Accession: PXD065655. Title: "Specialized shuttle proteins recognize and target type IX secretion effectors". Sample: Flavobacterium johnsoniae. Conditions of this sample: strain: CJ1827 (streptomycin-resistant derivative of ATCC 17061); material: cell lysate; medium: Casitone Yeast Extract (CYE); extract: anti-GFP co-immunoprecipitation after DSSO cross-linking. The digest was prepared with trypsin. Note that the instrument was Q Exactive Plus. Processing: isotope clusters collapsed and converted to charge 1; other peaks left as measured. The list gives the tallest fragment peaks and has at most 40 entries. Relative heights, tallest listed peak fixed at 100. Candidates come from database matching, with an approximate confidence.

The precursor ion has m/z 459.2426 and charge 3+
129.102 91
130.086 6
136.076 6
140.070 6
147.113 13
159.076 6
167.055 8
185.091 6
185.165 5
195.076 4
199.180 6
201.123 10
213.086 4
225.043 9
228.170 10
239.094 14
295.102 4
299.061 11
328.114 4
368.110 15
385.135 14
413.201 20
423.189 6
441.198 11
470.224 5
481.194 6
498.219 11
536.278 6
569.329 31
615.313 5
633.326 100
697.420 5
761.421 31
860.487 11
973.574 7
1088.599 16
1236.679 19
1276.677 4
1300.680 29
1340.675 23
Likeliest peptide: (+57.02)-ETDIVKPLM(+15.99)EK
P(correct): 25%
Next best: ETD(+57.02)IVKPLM(+15.99)EK (confidence 25%); E(+57.02)TDIVKPLM(+15.99)EK (confidence 20%)
Assigned peaks under the best match:
633.33: y5
129.10: y1-18
761.42: y6
569.33: y5-64
1088.60: y9
385.14: b3-18
147.11: y1
860.49: y7
498.22: b4-18
973.57: y8
130.09: y1-17
423.19: y3
159.08: a1
536.28: y4
697.42: y6-64
615.31: b10^2